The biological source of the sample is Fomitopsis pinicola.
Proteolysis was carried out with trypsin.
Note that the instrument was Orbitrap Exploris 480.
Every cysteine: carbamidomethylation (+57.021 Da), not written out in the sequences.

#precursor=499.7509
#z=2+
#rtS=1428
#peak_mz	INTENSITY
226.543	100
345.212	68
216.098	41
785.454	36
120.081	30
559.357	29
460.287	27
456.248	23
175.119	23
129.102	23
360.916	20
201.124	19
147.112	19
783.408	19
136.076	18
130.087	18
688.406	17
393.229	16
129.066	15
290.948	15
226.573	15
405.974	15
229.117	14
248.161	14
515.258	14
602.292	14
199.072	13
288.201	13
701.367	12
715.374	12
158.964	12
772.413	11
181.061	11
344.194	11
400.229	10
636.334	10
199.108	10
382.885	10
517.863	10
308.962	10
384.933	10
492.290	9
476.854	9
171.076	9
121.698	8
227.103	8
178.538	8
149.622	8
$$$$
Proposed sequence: TNFYQPTK (confident)
Modifications: none
Matched intensity: 33%
Precursor neutral mass: 997.487 Da
Residues the ladder does not order: T1-N2, Y4-Q5
Ions assigned: 147.112 = y1, 248.161 = y2, 345.212 = y3, 636.334 = y5, 783.408 = y6, 216.098 = b2, 129.102 = y1-18, 130.087 = y1-17, 456.248 = y4-17, 199.072 = b2-17, 120.081 = immonium F, 136.076 = immonium Y
Apparently also in the isolation window: RKDDISPEVSVVR, 3+, precursor 500.61. Ions: 175.119 = y1, 400.229 = b3, 460.287 = y4, 515.258 = b4, 559.357 = y5, 715.374 = b6, 785.454 = y7